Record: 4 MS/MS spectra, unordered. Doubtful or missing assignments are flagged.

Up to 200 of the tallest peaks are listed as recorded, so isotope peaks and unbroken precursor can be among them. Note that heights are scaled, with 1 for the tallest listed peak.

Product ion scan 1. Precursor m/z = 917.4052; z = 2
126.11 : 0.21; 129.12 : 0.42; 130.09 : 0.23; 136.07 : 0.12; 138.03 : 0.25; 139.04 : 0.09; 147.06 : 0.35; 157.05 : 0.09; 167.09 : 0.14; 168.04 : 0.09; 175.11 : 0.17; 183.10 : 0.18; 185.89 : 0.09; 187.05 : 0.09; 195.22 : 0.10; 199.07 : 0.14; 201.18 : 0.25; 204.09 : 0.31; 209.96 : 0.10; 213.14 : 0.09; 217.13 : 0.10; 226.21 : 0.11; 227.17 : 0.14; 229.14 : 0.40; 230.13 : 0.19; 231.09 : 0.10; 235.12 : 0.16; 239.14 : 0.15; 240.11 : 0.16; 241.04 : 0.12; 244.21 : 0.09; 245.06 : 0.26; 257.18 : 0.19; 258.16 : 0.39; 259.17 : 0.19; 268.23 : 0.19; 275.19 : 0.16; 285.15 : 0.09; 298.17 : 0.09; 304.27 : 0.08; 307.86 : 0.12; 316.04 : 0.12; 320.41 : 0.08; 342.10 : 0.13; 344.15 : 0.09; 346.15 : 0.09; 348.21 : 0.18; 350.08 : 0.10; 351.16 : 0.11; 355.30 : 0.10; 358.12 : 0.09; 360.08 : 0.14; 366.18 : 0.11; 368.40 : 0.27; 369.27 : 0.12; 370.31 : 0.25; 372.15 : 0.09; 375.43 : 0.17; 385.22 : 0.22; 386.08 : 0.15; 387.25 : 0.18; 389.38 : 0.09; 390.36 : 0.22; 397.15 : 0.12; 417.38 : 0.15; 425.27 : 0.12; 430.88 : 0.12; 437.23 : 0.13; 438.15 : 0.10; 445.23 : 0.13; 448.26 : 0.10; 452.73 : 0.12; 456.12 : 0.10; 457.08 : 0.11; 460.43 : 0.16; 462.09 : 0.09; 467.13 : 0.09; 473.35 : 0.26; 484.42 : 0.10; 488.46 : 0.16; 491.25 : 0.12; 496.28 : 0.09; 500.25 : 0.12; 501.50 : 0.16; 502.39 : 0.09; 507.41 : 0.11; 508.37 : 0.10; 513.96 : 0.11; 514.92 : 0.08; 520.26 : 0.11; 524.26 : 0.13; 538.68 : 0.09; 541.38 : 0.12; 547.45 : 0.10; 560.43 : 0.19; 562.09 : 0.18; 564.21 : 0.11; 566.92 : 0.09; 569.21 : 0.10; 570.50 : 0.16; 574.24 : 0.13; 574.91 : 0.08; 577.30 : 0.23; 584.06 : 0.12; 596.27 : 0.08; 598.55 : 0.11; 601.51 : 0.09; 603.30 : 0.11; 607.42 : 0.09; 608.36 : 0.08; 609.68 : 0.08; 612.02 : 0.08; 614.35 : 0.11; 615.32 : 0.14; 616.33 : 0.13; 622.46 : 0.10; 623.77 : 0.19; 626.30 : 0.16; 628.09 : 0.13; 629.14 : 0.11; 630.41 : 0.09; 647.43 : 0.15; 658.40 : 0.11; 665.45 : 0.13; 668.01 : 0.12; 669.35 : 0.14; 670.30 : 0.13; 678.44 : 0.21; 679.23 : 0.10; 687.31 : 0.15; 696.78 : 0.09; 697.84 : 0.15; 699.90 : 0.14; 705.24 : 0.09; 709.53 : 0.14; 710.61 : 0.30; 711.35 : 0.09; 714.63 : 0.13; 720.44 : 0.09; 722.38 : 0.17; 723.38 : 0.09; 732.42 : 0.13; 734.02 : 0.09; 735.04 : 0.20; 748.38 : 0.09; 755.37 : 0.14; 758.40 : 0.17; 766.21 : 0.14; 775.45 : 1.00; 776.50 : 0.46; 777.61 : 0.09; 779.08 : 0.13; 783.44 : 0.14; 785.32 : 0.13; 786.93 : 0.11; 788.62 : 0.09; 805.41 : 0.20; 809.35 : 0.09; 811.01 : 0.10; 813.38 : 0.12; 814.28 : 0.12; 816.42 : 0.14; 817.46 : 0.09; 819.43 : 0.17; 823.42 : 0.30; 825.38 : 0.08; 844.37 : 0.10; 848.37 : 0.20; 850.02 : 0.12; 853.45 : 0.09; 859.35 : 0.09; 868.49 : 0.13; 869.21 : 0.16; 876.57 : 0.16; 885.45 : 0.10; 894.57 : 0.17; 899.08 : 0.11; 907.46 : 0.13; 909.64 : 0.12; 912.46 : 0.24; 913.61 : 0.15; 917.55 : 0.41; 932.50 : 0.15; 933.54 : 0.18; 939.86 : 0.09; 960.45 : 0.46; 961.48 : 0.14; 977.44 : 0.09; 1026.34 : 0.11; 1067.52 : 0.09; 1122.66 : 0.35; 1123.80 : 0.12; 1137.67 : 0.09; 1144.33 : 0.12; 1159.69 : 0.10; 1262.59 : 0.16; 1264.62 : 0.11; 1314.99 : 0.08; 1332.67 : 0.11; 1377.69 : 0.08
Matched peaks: 147.06 [y1]; 275.19 [y2]; 577.30 [y5]; 678.44 [y6]; 775.45 [y7]; 912.46 [y8]; 1122.66 [y10]; 229.14 [b2]; 358.12 [b3]; 711.35 [b6]; 129.12 [y1-18]; 257.18 [y2-18]; 258.16 [y2-17]; 385.22 [y3-18]; 1377.69 [y13-98]; 823.42 [b8-98]; 960.45 [b9-98]; 1332.67 [b13-98]; 201.18 [a2]; 445.23 [a4]; 776.50 [y7 isotope]; 913.61 [y8 isotope]; 961.48 [b9-98 isotope]; 1123.80 [y10 isotope]
Candidate sequences:
1. LDEDAS(ph)PLHPTSSQQK as its M+1 isotope | very high
Modified residues: phosphorylation on S6 | Neutral mass: 1832.796 Da (M+1 peak) | Order not shown by the fragments: L1-D2, D4-S6, P7-L8, S12-Q14

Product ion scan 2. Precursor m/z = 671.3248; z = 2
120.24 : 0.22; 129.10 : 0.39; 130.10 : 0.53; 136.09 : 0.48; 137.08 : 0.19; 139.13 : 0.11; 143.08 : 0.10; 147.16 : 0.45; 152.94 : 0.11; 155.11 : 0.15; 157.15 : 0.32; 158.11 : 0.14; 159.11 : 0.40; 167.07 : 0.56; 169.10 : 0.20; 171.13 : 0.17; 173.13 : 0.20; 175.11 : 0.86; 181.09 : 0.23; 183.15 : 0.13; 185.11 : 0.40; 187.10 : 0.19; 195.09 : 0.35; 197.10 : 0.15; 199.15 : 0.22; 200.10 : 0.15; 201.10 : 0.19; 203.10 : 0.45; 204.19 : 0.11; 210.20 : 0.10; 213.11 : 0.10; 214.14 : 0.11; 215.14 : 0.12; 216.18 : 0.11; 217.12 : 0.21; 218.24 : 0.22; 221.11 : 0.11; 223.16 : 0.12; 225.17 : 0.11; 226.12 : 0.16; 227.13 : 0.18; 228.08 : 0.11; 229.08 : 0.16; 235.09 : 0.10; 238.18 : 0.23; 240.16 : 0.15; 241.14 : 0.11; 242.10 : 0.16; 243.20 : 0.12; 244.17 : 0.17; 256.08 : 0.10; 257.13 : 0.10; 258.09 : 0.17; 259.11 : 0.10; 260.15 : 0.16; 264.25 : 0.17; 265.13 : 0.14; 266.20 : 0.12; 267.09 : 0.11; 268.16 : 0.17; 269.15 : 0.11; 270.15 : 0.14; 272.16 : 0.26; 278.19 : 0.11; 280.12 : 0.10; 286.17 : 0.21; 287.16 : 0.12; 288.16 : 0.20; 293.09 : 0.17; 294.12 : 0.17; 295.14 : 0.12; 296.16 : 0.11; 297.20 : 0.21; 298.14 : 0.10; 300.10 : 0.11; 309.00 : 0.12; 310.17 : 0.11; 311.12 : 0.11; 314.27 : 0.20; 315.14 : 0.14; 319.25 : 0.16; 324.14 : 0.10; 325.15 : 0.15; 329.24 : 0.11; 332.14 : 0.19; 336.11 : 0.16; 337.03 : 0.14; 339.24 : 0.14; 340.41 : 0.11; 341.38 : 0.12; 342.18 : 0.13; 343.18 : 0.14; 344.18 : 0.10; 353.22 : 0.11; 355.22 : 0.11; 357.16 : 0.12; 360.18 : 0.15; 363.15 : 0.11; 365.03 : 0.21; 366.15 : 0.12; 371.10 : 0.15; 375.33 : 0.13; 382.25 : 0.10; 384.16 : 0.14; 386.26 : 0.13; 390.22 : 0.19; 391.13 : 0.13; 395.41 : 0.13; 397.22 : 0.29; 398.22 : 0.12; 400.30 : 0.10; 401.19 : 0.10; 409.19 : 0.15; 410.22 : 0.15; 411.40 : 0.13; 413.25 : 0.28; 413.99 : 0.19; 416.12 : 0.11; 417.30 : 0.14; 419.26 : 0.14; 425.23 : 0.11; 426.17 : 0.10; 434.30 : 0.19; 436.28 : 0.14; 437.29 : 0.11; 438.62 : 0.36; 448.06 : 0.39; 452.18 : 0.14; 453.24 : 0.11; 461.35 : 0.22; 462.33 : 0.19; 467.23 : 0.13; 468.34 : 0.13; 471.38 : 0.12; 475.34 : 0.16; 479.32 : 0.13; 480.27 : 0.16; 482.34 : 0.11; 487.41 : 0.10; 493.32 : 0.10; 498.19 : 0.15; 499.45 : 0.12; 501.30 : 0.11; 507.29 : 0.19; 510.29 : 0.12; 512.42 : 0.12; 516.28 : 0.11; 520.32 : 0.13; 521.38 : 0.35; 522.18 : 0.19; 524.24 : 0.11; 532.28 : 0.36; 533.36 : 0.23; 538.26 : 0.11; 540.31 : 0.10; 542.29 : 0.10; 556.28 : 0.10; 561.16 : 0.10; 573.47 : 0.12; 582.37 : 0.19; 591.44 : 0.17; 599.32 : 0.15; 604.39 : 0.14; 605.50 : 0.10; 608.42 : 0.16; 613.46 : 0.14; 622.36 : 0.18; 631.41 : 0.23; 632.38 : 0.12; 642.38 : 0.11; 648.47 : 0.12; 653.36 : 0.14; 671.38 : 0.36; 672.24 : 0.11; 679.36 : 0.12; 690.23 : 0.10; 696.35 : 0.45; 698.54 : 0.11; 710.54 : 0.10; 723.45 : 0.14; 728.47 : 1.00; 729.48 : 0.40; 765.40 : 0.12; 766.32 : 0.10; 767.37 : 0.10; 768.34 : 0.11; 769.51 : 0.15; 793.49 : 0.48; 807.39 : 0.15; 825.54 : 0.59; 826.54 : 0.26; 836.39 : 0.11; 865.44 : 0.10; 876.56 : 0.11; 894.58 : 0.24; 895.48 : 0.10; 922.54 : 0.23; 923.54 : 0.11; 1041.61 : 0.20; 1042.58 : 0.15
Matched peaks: 147.16 [y1]; 218.24 [y2]; 319.25 [y3]; 390.22 [y4]; 461.35 [y5]; 532.28 [y6]; 631.41 [y7]; 728.47 [y8]; 825.54 [y9]; 203.10 [b2]; 129.10 [y1-18]; 894.58 [y10-98]; 448.06 [y10-98^2+]; 1041.61 [y11-98]; 521.38 [y11-98^2+]; 185.11 [b2-18]; 419.26 [b4-98]; 516.28 [b5-98]; 175.11 [a2]; 632.38 [y7 isotope]; 729.48 [y8 isotope]; 826.54 [y9 isotope]; 895.48 [y10-98 isotope]; 1042.58 [y11-98 isotope]
Candidate sequences:
1. TTFS(ph)PPVAAATAK | very high
Modified residues: phosphorylation on S4 | Precursor mass error: -2.0 ppm | Neutral mass: 1340.635 Da | Order not shown by the fragments: F3-S4

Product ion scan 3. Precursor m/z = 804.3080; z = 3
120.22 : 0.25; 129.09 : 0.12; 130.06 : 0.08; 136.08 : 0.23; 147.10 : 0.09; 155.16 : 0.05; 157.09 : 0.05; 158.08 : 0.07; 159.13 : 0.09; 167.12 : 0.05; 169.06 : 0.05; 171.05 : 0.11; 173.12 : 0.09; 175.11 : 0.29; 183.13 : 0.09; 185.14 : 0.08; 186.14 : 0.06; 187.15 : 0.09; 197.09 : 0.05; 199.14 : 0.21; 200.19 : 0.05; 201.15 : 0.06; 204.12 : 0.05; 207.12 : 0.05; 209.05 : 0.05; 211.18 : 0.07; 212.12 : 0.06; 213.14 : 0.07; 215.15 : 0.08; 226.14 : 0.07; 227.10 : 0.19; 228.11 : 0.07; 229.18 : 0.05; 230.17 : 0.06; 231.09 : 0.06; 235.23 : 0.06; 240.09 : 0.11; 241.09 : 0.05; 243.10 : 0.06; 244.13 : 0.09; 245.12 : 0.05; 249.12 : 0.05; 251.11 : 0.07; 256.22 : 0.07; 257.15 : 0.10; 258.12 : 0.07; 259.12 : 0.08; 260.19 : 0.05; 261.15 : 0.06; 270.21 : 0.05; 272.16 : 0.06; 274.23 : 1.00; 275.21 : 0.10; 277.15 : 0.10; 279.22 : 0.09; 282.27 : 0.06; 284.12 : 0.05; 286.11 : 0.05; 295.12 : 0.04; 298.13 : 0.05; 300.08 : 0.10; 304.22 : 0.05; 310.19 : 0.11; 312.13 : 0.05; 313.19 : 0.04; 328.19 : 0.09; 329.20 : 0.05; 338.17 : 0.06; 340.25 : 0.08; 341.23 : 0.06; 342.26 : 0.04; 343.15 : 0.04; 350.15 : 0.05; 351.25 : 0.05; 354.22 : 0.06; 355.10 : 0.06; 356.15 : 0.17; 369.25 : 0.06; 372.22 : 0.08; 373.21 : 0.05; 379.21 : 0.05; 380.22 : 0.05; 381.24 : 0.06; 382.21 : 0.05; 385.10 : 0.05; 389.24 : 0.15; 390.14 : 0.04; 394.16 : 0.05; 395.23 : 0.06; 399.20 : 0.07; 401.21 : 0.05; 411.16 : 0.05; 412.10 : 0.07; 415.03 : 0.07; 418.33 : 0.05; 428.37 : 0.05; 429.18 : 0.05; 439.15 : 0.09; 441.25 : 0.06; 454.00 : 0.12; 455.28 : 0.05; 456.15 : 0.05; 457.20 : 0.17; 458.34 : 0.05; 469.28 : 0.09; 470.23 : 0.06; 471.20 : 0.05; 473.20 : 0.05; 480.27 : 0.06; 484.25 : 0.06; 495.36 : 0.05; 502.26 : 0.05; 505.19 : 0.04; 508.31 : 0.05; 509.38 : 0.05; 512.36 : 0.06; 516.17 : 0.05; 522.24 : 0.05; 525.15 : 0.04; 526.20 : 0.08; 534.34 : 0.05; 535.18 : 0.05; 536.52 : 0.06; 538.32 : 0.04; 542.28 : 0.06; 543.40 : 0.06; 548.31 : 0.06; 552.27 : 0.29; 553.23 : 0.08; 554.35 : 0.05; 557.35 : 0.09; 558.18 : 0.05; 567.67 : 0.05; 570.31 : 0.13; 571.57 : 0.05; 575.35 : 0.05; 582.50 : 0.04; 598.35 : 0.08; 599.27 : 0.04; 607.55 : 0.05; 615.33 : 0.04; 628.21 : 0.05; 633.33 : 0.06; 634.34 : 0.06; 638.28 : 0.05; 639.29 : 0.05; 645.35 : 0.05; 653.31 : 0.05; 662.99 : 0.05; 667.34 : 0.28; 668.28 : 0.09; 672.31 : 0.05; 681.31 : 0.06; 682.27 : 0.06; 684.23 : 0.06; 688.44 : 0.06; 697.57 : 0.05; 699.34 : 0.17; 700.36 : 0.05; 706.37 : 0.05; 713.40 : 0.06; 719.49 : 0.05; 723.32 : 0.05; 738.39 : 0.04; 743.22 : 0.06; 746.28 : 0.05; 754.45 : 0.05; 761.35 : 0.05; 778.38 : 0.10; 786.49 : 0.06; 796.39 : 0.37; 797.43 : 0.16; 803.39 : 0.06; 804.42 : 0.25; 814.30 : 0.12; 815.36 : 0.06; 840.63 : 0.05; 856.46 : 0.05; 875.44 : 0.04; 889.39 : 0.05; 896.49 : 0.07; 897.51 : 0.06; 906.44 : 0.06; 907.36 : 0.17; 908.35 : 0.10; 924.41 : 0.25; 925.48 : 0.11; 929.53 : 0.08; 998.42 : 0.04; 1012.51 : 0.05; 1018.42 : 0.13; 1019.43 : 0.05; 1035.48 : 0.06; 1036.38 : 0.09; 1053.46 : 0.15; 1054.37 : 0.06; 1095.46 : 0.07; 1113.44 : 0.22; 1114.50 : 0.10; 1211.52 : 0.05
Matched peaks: 175.11 [y1]; 274.23 [y2]; 389.24 [y3]; 552.27 [y4]; 667.34 [y5]; 796.39 [y6]; 924.41 [y7]; 1053.46 [y8]; 199.14 [b2]; 328.19 [b3]; 457.20 [b4]; 570.31 [b5]; 699.34 [b6]; 814.30 [b7]; 1211.52 [b10]; 257.15 [y2-17]; 372.22 [y3-17]; 778.38 [y6-18]; 907.36 [y7-17]; 310.19 [b3-18]; 998.42 [b9-98]; 1113.44 [b10-98]; 557.35 [b10-98^2+]; 171.05 [a2]; 300.08 [a3]; 120.22 [imm(F)]; 136.08 [imm(Y)]; 390.14 [y3 isotope]; 458.34 [b4 isotope]; 553.23 [y4 isotope]; 668.28 [y5 isotope]; 700.36 [b6 isotope]; 797.43 [y6 isotope]; 815.36 [b7 isotope]; 908.35 [y7-17 isotope]; 925.48 [y7 isotope]; 1054.37 [y8 isotope]; 1114.50 [b10-98 isotope]
Candidate sequences:
1. TPEELEDDS(ph)DFEQEDYDVR | very high
Modified residues: phosphorylation on S9 | Precursor mass error: +0.5 ppm | Neutral mass: 2409.902 Da | Order not shown by the fragments: T1-P2, D8-D10

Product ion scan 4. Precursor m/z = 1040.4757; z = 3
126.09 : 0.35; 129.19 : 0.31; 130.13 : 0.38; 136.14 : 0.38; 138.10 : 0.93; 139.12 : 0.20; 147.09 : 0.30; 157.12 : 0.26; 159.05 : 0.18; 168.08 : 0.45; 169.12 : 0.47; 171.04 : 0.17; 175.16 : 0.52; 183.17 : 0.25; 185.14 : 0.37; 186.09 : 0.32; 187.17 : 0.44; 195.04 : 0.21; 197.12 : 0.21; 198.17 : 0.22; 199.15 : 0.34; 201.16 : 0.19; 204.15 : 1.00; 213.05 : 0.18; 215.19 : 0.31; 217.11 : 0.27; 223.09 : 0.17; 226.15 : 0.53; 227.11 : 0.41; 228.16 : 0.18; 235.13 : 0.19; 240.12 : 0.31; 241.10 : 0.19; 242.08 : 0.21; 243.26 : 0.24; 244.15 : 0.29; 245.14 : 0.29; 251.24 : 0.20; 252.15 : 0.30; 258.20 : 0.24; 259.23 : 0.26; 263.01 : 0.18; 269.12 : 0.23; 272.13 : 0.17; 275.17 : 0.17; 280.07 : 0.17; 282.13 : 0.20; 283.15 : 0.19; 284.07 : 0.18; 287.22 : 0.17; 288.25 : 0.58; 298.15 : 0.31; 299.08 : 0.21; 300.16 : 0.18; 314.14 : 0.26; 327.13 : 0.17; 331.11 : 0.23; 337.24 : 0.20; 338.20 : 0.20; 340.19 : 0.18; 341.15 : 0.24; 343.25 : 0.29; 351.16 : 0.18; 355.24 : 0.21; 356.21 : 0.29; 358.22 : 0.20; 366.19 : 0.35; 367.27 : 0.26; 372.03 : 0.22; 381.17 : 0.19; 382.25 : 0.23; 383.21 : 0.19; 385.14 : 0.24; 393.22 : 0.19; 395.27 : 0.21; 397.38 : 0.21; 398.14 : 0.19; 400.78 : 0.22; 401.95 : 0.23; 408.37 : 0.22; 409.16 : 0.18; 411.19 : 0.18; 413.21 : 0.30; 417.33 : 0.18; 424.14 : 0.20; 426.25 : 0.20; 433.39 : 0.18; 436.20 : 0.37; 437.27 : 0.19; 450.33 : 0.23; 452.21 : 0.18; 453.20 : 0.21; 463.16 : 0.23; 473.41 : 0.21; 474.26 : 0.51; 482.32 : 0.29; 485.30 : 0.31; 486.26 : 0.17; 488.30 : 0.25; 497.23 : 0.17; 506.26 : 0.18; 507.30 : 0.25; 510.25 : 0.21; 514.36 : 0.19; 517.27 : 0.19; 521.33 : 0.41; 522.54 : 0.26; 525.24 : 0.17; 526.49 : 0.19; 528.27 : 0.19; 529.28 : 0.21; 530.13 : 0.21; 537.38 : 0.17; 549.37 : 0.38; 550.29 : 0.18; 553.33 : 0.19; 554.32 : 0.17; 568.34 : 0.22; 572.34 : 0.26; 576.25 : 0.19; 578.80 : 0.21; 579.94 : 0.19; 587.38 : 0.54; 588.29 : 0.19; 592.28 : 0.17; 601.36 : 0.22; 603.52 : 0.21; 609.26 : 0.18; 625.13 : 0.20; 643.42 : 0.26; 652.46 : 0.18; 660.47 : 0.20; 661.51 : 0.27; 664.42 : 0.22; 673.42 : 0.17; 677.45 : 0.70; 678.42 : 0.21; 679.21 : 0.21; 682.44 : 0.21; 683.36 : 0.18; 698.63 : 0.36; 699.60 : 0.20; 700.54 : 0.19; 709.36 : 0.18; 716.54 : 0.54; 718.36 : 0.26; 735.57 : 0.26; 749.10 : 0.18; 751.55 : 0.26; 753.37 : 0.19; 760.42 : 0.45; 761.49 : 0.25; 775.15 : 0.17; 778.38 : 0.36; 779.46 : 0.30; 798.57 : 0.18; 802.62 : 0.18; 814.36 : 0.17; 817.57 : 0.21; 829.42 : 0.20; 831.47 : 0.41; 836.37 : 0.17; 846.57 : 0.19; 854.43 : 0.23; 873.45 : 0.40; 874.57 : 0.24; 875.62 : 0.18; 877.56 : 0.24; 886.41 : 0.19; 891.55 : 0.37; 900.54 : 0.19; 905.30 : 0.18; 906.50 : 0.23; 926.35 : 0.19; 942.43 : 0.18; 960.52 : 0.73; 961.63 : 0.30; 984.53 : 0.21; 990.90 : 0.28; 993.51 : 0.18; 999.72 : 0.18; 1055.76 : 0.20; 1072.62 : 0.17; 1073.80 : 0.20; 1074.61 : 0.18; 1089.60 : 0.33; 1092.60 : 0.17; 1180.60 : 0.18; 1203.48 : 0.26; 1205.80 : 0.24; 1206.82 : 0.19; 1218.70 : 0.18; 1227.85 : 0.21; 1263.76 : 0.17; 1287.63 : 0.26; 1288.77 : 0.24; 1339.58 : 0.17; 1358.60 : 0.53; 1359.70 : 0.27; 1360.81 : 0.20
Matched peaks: 175.16 [y1]; 288.25 [y2]; 417.33 [y3]; 474.26 [y4]; 587.38 [y5]; 716.54 [y6]; 831.47 [y7]; 960.52 [y8]; 1089.60 [y9]; 436.20 [b4]; 549.37 [b5]; 677.45 [b6]; 778.38 [b7]; 891.55 [b8]; 1092.60 [b10]; 1205.80 [b11]; 157.12 [y1-18]; 1287.63 [y11-98]; 1358.60 [y12-98]; 760.42 [b7-18]; 550.29 [b5 isotope]; 588.29 [y5 isotope]; 678.42 [b6 isotope]; 961.63 [y8 isotope]; 1206.82 [b11 isotope]; 1288.77 [y11-98 isotope]; 1359.70 [y12-98 isotope]
Candidate sequences:
1. AVQHLQTISNLSENQAS(ph)EEEDELGELR | moderate
2. AVQHLQTIS(ph)NLSENQASEEEDELGELR | very low
3. AVQHLQTISNLS(ph)ENQASEEEDELGELR | very low
The peaks do not settle the modification site.
Neutral mass: 3118.405 Da

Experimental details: Sampled organism(s): Mus musculus. What were the spectra measured on? Orbitrap Fusion Lumos. Expect fragment mass errors of up to 0.5 m/z.